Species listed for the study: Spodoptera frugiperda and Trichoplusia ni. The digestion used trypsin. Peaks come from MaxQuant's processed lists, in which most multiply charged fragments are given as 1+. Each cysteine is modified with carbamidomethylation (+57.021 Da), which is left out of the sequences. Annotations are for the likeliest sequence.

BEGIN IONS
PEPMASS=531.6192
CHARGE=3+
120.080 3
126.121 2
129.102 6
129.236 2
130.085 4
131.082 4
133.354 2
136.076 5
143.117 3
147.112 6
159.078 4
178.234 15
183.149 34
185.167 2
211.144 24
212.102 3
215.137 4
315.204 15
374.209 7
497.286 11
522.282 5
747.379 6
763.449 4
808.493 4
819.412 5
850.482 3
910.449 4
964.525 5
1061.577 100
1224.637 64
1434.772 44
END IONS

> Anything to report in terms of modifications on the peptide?
No, nothing to report.

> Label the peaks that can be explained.
129.102: y1-H2O | 130.085: y1-NH3 | 131.082: a2 | 136.076: imm Y | 147.112: y1 | 159.078: b2 | 183.149: PI-CO internal | 211.144: PI internal | 212.102: PN internal | 215.137: TL internal | 315.204: y3 | 374.209: PIY internal | 522.282: y10-H2O++ | 763.449: y7 | 850.482: y8 | 964.525: y9 | 1061.577: y10 | 1224.637: y11 | 1434.772: y13

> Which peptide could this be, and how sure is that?
ASPIYPNSPHTLPAK
Chance of being right: 99%
Competing matches: none found

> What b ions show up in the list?
b2.

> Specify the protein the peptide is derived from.
Protein lap4 isoform X11 (LOC113496801, A0A7E5VUK8, Trichoplusia ni), residues 236 to 250.

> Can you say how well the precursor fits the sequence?
The mass error is 0.0 ppm, as the calculated m/z is 531.6192.